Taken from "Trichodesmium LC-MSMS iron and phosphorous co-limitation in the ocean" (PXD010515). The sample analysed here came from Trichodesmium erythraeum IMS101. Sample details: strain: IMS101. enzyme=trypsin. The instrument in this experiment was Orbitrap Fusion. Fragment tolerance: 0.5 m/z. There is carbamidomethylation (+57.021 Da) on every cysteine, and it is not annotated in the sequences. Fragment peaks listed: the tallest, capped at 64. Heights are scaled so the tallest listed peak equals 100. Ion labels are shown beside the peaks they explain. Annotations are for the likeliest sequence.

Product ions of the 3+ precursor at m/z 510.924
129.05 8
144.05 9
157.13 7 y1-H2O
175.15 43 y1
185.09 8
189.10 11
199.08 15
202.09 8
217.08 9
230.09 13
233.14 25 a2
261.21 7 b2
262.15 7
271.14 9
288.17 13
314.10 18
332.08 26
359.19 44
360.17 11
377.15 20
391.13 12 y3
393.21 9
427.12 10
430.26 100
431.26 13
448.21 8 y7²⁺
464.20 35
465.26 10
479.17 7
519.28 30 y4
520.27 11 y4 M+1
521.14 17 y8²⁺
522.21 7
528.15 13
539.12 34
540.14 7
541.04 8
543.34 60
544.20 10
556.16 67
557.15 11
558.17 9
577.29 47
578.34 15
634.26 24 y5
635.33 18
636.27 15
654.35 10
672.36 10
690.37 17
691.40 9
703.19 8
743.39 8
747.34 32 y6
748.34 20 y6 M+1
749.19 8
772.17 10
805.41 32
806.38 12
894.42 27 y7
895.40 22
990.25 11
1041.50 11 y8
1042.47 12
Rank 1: LFNDFFLDKTDR
Match probability: 0.99
Not ruled out: nothing close
Formula: C71H103N17O21; Calculated mass: 1529.7514 Da; Share of listed intensity explained: 23%; Backbone bonds with an ion: 8 of 11; From protein: N-acyl-D-glucosamine 2-epimerase (Tery_5018, Q10UZ4); Residues: 264-275; Protein's organism: Trichodesmium erythraeum; Stretches of unproven order: L1-F2, N3-D4, T10-D11